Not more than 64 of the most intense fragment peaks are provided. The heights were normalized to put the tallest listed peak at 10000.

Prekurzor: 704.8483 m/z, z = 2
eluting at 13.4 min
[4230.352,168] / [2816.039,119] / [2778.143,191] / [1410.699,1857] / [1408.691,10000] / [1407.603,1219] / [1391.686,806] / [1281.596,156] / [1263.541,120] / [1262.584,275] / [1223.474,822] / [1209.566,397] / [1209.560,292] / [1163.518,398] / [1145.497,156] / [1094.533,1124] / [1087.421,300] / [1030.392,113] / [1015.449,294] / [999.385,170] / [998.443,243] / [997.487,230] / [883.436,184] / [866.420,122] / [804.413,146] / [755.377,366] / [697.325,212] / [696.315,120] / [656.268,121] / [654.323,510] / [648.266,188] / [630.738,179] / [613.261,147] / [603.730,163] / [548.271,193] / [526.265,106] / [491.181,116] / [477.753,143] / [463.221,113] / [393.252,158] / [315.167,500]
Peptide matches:
- KADPNQTC(cam)TFVK (99%)
PTMs: carbamidomethylation on C8
Monoisotopic mass: 1407.6816 Da
Precursor mass error: +0.3 ppm
Matched intensity: 62%
Bonds covered: 9 of 11
Observed mass: 1407.682 Da
Stretches of unproven order: K1-A2, C8-T9
Identified fragments: 393.252 = y3; 883.436 = y7; 997.487 = y8; 1094.533 = y9; 1209.560 = y10; 315.167 = b3; 526.265 = b5; 654.323 = b6; 755.377 = b7; 1163.518 = b10; 1262.584 = b11; 998.443 = b9-H2O; 1408.691 = precursor

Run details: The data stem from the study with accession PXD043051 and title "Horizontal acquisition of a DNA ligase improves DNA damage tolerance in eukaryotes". The sample under study is from Adineta vaga. Sample details: material: whole animal soluble protein extract. Cleaved with trypsin. The mass spectrometer was timsTOF Pro.